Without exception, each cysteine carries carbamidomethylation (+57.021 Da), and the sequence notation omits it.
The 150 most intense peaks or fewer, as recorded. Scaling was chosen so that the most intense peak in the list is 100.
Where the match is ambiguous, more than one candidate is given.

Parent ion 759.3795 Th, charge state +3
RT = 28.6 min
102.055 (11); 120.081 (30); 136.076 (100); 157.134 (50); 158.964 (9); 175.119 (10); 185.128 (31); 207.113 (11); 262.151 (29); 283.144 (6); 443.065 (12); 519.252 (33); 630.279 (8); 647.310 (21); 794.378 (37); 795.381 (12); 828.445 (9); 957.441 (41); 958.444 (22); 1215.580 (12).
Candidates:
1. ALESTGAVVYAGSLYFQGAESR - fairly confident
Formula: C101H154N26O34; Theoretical neutral mass: 2275.1121 Da; Error: +2.0 ppm; Explained intensity: 90%; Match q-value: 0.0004; Precursor neutral mass: 2275.117 Da; Order taken from the database: A1-L2, E3-V9, Y10-L14, G18-E20
Fragment ions: y1 175.119, y2 262.151, y5 519.252, y6 647.310, y7 794.378, y8 957.441, b2 185.128, b9 828.445, y6-NH3 630.279, a2 157.134, immonium E 102.055, immonium F 120.081, immonium Y 136.076, y7 13C 795.381, y8 13C 958.444

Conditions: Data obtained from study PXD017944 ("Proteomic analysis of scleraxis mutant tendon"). In terms of species, the sample is from Mus musculus. Recorded for this sample: material: plantaris tendon; genotype: wild type; treatment: mechanical overload; time: 14 days overload; extract: 4 M guanidine-HCl soluble fraction. The proteins were cleaved with trypsin. Mass spectrometer used: Q Exactive.